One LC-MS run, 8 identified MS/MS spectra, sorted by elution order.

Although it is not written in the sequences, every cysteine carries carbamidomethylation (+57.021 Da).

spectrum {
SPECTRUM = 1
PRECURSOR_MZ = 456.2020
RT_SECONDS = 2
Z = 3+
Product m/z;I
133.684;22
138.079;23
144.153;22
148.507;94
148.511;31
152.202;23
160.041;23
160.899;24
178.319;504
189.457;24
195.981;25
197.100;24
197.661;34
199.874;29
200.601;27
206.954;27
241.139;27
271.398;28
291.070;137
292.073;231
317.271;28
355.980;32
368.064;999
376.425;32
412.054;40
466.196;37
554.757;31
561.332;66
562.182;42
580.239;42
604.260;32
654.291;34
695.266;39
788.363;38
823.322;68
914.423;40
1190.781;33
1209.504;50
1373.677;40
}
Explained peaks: 788.363 is z6, 466.196 is c4, 580.239 is c5, 695.266 is c6, 823.322 is c7, 1209.504 is c10
Leading candidate: VM[Oxidation]DSNDQEKER
P(correct): 0.90

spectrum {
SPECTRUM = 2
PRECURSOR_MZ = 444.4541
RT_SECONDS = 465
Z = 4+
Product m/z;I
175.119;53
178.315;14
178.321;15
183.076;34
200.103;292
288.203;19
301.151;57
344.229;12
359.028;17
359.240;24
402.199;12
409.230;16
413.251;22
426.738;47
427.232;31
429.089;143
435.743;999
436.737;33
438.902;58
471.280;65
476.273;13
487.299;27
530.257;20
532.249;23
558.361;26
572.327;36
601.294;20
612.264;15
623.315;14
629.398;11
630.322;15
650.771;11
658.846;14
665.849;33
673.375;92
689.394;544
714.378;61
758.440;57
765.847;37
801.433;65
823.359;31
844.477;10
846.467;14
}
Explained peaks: 650.771 is z11++, 476.273 is c4, 532.249 is c9++, 612.264 is c10++, 765.847 is c13++, 823.359 is c14++, 301.151 is y3-H2O
Leading candidate: LHAHDETNQCHIGDK
P(correct): 0.90

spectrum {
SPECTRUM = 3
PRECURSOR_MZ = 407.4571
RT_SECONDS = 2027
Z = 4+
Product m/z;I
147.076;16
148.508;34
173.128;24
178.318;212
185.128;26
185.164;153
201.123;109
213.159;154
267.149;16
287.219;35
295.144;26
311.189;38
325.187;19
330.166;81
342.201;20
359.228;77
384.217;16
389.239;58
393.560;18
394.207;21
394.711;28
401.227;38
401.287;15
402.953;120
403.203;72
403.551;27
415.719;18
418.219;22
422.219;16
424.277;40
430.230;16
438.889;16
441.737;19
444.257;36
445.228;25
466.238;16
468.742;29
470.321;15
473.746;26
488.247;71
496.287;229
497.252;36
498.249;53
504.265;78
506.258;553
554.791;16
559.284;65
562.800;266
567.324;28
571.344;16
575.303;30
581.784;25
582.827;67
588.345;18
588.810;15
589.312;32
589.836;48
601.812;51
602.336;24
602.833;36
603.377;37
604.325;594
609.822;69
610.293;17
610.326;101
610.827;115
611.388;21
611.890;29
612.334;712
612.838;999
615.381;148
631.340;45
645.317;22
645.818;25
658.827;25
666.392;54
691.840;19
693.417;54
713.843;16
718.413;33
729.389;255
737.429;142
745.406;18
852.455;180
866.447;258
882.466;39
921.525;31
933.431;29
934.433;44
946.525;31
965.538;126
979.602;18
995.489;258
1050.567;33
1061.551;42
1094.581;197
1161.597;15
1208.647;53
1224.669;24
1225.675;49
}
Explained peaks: 394.711 is y7++, 430.230 is y8++, 473.746 is y9++, 581.784 is y11++, 610.293 is y12++, 422.219 is z8++, 658.827 is z13++, 295.144 is b2, 645.317 is c12++, 713.843 is c13++, 201.123 is y2-NH3, 466.238 is y4-NH3, 267.149 is a2, 402.953 is parent-H2O++++, 403.203 is parent-NH3++++, 645.818 is c12++ isotope
Leading candidate: FFLGTDSAPHAQHAK
P(correct): 0.90

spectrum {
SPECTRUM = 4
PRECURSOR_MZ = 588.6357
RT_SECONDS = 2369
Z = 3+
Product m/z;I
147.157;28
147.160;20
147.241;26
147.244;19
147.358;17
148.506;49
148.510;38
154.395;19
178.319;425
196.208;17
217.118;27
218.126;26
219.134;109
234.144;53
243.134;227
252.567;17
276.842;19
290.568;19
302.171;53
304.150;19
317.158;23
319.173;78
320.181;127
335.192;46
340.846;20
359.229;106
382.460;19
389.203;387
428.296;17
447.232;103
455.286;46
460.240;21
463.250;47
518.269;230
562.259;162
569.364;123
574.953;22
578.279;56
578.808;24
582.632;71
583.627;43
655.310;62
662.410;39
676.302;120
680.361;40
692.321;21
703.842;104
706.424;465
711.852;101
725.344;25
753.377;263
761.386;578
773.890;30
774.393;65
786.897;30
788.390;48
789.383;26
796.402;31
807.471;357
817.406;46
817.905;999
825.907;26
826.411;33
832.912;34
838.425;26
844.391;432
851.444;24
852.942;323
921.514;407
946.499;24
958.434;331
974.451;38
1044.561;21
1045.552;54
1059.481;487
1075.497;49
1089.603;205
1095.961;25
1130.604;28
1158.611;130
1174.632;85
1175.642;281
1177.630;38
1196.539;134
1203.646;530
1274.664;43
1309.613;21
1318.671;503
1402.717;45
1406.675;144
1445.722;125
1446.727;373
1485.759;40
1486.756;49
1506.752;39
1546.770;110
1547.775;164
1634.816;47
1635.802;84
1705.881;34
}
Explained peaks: 234.144 is y2, 335.192 is y3, 463.250 is y4, 578.279 is y5, 692.321 is y6, 974.451 is y9, 1075.497 is y10, 1309.613 is y12, 655.310 is y12++, 711.852 is y13++, 761.386 is y14++, 825.907 is y15++, 218.126 is z2, 319.173 is z3, 447.232 is z4, 562.259 is z5, 676.302 is z6, 844.391 is z8, 958.434 is z9, 1059.481 is z10, 1196.539 is z11, 1406.675 is z13, 703.842 is z13++, 753.377 is z14++, 243.134 is b2, 455.286 is b4, 359.229 is c3, 569.364 is c5, 706.424 is c6, 807.471 is c7, 921.514 is c8, 1089.603 is c10, 1203.646 is c11, 1318.671 is c12, 1446.727 is c13, 1547.775 is c14, 774.393 is c14++, 1634.816 is c15, 817.905 is c15++, 217.118 is y2-NH3, 219.134 is z2+H, 320.181 is z3+H, 1506.752 is z14+H, 1635.802 is z15+H, 1445.722 is c13-H, 1546.770 is c14-H, 582.632 is parent-H2O+++, 826.411 is y15++ isotope
Leading candidate: LEVIPHTNAPNDQTSK
P(correct): 0.99

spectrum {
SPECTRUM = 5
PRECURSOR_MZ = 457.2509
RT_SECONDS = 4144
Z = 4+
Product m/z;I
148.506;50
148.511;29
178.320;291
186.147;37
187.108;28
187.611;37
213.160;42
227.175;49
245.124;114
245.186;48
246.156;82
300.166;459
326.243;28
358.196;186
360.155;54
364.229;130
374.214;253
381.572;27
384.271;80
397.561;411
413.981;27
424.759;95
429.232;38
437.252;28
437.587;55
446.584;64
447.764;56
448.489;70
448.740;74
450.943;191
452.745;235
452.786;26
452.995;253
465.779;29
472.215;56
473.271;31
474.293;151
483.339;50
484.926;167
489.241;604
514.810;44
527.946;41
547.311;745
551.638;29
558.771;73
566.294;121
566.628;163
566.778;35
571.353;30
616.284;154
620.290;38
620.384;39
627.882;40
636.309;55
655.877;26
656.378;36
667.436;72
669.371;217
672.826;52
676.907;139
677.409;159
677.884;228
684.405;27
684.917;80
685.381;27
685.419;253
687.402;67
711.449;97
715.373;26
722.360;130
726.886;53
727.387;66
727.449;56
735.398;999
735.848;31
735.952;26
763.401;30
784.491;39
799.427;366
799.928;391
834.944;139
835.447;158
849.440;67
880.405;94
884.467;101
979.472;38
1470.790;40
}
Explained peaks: 246.156 is y2, 374.214 is y3, 187.611 is y3++, 489.241 is y4, 245.124 is y4++, 636.309 is y5, 566.778 is y9++, 358.196 is z3, 620.290 is z5, 880.405 is z7, 979.472 is z8, 558.771 is z9++, 616.284 is z10++, 672.826 is z11++, 722.360 is z12++, 566.294 is z14+++, 465.779 is b8++, 547.311 is b9++, 397.561 is b10+++, 669.371 is b11++, 446.584 is b11+++, 726.886 is b12++, 484.926 is b12+++, 384.271 is c3, 483.339 is c4, 711.449 is c6, 424.759 is c7++, 474.293 is c8++, 677.884 is c11++, 735.398 is c12++, 799.427 is c13++, 834.944 is c14++, 472.215 is y4-NH3, 452.745 is parent-H2O++++, 452.995 is parent-NH3++++, 213.160 is int VI, 360.155 is int PFD, 566.628 is z14+++ isotope, 727.387 is b12++ isotope, 799.928 is c13++ isotope, 835.447 is c14++ isotope
Leading candidate: IRPVIDHVYPFDQAR
P(correct): 0.99

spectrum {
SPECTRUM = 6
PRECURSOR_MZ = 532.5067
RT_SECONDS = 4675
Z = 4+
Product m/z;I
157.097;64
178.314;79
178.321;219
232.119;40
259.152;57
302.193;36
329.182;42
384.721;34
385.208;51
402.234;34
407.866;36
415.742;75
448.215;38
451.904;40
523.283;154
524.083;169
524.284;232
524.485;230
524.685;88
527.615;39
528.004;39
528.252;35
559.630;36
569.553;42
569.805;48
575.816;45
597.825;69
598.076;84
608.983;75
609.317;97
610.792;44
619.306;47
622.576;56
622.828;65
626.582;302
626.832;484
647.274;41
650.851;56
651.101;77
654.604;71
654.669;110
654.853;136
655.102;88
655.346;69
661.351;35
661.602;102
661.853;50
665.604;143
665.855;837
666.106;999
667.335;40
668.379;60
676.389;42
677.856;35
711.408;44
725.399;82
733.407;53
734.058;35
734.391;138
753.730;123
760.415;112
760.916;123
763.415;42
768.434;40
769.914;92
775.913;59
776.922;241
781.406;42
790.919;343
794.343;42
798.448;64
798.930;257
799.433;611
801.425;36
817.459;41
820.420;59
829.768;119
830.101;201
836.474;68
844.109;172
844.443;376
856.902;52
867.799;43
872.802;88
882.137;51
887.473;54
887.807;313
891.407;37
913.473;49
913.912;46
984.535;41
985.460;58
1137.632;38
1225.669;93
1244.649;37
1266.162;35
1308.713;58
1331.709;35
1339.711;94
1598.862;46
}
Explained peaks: 647.274 is y6, 794.343 is y7, 891.407 is z8, 913.912 is z16++, 610.792 is b10++, 667.335 is b11++, 302.193 is c2, 619.306 is c10++, 985.460 is c17++, 528.004 is parent-H2O++++, 528.252 is parent-NH3++++
Leading candidate: RQDHPDVPFQLFDNGGER
P(correct): 0.85

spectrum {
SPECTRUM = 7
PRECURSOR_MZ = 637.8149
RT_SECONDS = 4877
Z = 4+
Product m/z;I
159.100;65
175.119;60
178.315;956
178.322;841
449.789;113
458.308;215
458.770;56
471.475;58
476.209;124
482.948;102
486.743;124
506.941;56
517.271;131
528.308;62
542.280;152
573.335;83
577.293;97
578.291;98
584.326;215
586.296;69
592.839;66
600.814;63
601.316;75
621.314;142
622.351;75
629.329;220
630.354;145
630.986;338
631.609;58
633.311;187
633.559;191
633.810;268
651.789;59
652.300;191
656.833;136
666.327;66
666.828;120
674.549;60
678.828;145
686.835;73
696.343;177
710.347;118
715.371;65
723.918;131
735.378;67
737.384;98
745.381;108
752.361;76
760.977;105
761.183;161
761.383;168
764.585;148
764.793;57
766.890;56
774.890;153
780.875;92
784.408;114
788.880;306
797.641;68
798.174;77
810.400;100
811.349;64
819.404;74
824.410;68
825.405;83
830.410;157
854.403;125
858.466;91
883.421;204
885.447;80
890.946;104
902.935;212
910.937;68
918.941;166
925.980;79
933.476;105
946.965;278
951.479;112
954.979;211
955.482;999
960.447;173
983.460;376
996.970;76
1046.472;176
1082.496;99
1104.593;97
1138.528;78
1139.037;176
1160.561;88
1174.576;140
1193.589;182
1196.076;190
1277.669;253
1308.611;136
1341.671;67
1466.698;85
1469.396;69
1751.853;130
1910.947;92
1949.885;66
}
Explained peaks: 175.119 is y1, 629.329 is y12++, 686.835 is y13++, 788.880 is y15++, 854.403 is y16++, 910.937 is y17++, 996.970 is y19++, 159.100 is z1, 584.326 is z5, 784.408 is z7, 542.280 is z10++, 621.314 is z12++, 678.828 is z13++, 752.361 is z14++, 780.875 is z15++, 902.935 is z17++, 960.447 is z18++, 1046.472 is z20++, 1138.528 is z22++, 486.743 is b9++, 458.308 is c4, 573.335 is c5, 630.354 is c6, 745.381 is c7, 858.466 is c8, 1193.589 is c11, 1308.611 is c12, 1466.698 is c14, 883.421 is c17++, 918.941 is c18++, 983.460 is c19++, 1160.561 is c22++, 1196.076 is c23++, 710.347 is b7-H2O, 824.410 is b8-NH3, 633.311 is parent-H2O++++, 633.559 is parent-NH3++++, 633.810 is parent-NH3++++ isotope, 1139.037 is z22++ isotope
Leading candidate: QKIADGDLMGFDASAVEAEKPEAR
P(correct): 0.99

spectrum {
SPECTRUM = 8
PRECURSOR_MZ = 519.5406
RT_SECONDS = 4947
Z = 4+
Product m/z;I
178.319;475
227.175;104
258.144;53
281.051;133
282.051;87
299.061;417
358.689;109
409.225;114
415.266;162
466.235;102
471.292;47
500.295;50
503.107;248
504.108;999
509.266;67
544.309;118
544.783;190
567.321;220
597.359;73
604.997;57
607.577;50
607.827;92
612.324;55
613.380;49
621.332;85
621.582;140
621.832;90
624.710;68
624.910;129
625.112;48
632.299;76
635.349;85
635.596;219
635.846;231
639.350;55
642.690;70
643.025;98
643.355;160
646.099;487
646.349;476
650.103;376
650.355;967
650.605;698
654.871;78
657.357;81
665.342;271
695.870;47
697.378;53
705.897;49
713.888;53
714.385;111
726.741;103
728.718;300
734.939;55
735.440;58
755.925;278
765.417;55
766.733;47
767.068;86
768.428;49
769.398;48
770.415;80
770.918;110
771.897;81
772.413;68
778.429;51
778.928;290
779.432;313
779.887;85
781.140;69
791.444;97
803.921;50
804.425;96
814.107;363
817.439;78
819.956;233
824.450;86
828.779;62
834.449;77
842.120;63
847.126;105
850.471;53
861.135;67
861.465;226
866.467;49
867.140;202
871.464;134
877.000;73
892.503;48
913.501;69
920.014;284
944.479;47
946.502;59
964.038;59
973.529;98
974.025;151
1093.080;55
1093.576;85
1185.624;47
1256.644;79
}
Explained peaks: 509.266 is y5, 850.471 is y8, 1093.576 is y10, 834.449 is z8, 695.870 is z13++, 817.439 is z15++, 409.225 is b11+++, 500.295 is c9++, 734.939 is c13++, 973.529 is c18++, 735.440 is c13++ isotope, 974.025 is c18++ isotope
Leading candidate: LKPSDKAELDKLLDAAGYK
P(correct): 0.90

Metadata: Recorded for this sample: organism: Homo sapiens; method: Orbitrap Fusion Lumos, trypsin digest, EThcD. The digestion used trypsin. The peptide ions were fragmented by EThcD.